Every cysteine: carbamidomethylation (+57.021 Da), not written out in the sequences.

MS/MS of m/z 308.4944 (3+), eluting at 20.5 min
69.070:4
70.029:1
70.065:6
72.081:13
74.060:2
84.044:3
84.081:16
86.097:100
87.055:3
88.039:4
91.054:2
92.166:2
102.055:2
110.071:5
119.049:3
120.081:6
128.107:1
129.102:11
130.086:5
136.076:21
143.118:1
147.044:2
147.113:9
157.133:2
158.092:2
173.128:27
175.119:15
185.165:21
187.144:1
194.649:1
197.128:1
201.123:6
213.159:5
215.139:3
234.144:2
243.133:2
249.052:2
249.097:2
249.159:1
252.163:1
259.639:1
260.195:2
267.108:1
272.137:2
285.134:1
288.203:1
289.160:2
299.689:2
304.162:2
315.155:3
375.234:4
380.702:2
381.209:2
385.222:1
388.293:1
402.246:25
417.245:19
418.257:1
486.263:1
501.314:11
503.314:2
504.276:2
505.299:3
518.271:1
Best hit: YIEHFSK, probability 0.99
Molecular formula: C44H62N10O12; Calculated mass: 922.4549 Da; Precursor mass error: +7.0 ppm; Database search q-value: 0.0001; Protein's organism: Mus musculus; Measured neutral mass: 922.461 Da; Order not fixed by the main ion series: I2-E3
Identified fragments:
- 147.113: y1+
- 74.060: y1++
- 234.144: y2+
- 381.209: y3+
- 518.271: y4+
- 259.639: y4++
- 380.702: y6++
- 129.102: y1-H2O+
- 130.086: y1-NH3+
- 315.155: y5-H2O++
- 249.159: a2+
- 84.044: Imm-E-H2O
- 84.081: Imm-K-NH3
- 86.097: Imm-L/I
- 102.055: Imm-E
- 110.071: Imm-H
- 120.081: Imm-F
- 136.076: Imm-Y

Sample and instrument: The sample was prepared from Mus musculus. Sample conditions: material: brain tryptic digest; dose: 100 ng peptide injected. The digestion used trypsin. MS2 spectra: HCD, acquired on Q Exactive.